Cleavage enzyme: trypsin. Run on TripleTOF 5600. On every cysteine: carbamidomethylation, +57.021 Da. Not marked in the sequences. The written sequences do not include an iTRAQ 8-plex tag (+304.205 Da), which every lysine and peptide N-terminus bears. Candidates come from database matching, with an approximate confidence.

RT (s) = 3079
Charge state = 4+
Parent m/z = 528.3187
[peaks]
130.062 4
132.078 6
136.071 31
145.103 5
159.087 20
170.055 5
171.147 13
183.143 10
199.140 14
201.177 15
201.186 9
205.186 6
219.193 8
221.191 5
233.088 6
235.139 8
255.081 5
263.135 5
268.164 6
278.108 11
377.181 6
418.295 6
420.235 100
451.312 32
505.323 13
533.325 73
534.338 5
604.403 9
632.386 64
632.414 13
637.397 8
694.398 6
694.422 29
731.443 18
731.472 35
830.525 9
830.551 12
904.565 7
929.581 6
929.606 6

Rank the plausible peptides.
DLVVVVYNPLGWK (99%)

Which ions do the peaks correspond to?
268.164 [PLG internal]; 377.181 [VYN internal]; 420.235 [b1]; 451.312 [y1]; 505.323 [a2]; 533.325 [b2]; 604.403 [a3]; 632.386 [b3]; 637.397 [y2]; 694.422 [y3]; 731.472 [b4]; 830.525 [b5]; 904.565 [y5]; 929.606 [b6]

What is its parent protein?
Alpha-mannosidase (Ahy_B08g089041, A0A444XWI3), residues 531 to 543; it is shared, with other genes numbering 1.

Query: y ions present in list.
y1, y2, y3 and y5.